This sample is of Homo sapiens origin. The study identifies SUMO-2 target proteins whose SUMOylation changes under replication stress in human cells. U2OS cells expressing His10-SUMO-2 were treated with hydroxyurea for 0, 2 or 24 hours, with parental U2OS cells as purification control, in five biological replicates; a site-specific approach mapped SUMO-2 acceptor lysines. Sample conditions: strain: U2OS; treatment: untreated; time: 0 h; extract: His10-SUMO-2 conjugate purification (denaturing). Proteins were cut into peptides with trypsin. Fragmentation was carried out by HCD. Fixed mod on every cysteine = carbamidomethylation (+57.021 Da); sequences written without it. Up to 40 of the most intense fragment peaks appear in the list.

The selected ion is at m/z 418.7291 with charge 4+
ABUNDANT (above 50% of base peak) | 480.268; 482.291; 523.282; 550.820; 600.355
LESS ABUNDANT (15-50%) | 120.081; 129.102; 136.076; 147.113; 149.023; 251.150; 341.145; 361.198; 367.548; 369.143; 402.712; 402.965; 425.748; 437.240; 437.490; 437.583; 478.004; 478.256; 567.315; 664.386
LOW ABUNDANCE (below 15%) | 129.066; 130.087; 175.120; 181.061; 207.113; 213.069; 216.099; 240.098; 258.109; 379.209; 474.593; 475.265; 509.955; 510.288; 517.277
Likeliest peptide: SQEQVHLLRSTFAR
Assignment confidence: 0.99
Elemental formula: C72H118N24O22
Error: +1.2 ppm
Explained intensity: 35%
Protein: Zinc fingers and homeoboxes protein 2 (ZHX2, Q9Y6X8)
Taxon: Homo sapiens
Order taken from the database: S1-Q2, L8-A13
Interpreted peaks:
mz,ion
120.081,imm. F
175.120,y1
216.099,b2
367.548,y9^3
425.748,y7^2
482.291,y8^2
550.820,y9^2
600.355,y10^2
664.386,y11^2